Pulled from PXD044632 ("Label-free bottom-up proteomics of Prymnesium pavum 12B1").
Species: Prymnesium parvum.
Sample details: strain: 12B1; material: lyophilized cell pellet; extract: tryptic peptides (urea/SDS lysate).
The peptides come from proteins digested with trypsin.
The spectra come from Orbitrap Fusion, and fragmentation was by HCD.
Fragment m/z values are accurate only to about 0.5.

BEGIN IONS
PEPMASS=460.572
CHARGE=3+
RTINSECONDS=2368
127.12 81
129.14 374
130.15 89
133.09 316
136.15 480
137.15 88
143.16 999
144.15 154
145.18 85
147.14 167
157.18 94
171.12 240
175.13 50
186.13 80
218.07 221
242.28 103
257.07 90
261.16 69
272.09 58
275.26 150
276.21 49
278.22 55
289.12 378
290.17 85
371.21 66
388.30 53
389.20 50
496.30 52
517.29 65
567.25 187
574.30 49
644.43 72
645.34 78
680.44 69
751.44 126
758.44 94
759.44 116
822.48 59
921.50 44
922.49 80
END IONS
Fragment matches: 143.16 (a2), 136.15 (immonium Y), 129.14 (y1-H2O), 171.12 (b2), 147.14 (y1), 275.26 (y2), 758.44 (y7), 257.07 (y2-H2O), 644.43 (y6)
Ranking:
- GLC(+57.02)GAYNANAIKK | 99%
Modified residues: carbamidomethylation on C3; Monoisotopic mass: 1378.7027 Da; Intensity explained: 46%; Bond coverage: 5 of 12; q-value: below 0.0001; Protein match: F-ATPase gamma subunit (AB1Y20_023323, A0AB34JGA5); Protein positions: 152-164; Measured neutral mass: 1378.694 Da; Order not fixed by the main ion series: G1-L2, C3-Y6, A8-I11